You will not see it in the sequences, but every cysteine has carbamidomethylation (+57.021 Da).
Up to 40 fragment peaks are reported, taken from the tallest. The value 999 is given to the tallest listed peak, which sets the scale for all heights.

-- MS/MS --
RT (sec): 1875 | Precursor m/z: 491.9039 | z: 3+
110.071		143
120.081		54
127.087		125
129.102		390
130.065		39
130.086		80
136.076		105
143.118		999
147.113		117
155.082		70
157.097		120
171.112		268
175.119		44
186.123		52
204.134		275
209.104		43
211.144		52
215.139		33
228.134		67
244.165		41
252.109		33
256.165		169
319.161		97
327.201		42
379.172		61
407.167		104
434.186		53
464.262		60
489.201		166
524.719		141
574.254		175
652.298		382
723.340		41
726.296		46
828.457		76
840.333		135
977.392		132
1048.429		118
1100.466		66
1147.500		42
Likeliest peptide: AVGVVAHNYEDDGK 0.99
Modifications: none | Formula: C63H96N18O23 | Calculated mass: 1472.6896 Da | Error: +0.2 ppm | Explained intensity: 84%
Fragment assignments:
110.07  immonium H
129.10  y1-18
130.09  y1-17
136.08  immonium Y
143.12  a2
147.11  y1
157.10  internal VG
171.11  b2
186.12  y2-18
204.13  y2
209.10  internal AH
228.13  b3
252.11  internal HN
256.17  internal VGV
319.16  y3
327.20  b4
434.19  y4
489.20  y8^2
524.72  y9^2
574.25  y10^2
652.30  y12^2
726.30  y6
840.33  y7
977.39  y8
1048.43  y9
1147.50  y10

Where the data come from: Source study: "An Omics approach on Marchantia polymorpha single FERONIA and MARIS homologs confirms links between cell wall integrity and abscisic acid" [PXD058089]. The sample was prepared from Marchantia polymorpha. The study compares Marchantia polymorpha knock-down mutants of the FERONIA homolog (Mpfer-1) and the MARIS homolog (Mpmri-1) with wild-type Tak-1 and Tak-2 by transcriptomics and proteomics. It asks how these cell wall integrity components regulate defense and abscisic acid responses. The sample: run type: fraction series; material: thallus with rhizoids; pooled conditions: Tak-1, Tak-2, Mpfer-1, Mpmri-1; extract: strong cation exchange fractionation; fraction: SCX fraction 7. Digestion enzyme: trypsin. Fragment spectra were generated by HCD and measured on Q Exactive Plus.